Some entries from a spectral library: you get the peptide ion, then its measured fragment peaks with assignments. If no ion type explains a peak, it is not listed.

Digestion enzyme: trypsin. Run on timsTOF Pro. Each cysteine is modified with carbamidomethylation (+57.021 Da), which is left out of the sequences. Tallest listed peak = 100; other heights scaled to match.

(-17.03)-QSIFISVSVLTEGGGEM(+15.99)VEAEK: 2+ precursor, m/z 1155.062
459.223	67	b4
476.233	56	y4
544.312	15	a5
572.308	79	b5
641.324	81	b6-H2O
659.335	25	b6
740.396	21	b7-H2O
741.396	31	b7-NH3
758.393	19	b7
827.427	16	b8-H2O
845.433	35	b8
908.408	35	y8
925.951	22	y18++
926.492	100	b9-H2O
958.440	19	y10-CH4SO
965.421	40	y9
1022.440	69	y10
1146.060	16	prec-H2O++
1151.496	33	y11
1252.535	23	y12
1365.622	13	y13
P(correct): 99%